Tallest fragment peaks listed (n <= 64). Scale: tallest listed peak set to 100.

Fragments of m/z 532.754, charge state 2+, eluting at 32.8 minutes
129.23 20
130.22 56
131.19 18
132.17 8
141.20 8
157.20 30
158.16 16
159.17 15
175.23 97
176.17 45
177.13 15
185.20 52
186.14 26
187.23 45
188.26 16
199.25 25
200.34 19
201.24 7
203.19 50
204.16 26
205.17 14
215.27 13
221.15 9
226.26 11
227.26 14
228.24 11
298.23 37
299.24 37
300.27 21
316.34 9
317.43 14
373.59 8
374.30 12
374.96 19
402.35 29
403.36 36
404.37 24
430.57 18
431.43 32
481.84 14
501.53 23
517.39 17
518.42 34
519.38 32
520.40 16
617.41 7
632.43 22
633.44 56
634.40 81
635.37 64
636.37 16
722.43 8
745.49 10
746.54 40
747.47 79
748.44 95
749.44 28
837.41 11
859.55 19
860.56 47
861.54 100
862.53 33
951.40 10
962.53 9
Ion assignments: 431.43 -> y(3) +FHK, 635.37 -> y(5) +GM(+15.99), 749.44 -> y(6) +N, 951.40 -> y(8) +AM, 185.20 -> b(2) +LA, 316.34 -> b(3) +M, 634.40 -> b(6) +NGM(+15.99), 129.23 -> y(1)-H2O, 298.23 -> b(3)-H2O, 157.20 -> a(2), 636.37 -> y(5) M+1
Top candidate: LAMNGM(+15.99)FHK, 90%
Modified residues: oxidation on M6 | Formula: C46H73N13O12S2 | Theoretical neutral mass: 1063.4943 Da | Matched intensity: 21% | Cleavages seen: 5 of 8 | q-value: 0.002 | Neutral mass: 1063.493 Da

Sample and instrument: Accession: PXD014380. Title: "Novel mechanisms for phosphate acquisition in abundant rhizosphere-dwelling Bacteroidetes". Sampled organism(s): Flavobacterium sp. 316. Sample conditions: strain: DSM2064 (UW101); treatment: phosphate deplete; dose: 50 µM KH2PO4; medium: Minimal A medium with glucose. The peptides come from proteins digested with trypsin. The mass spectrometer was Orbitrap Fusion ETD. Low-resolution MS/MS; allow 0.5 m/z on fragment masses.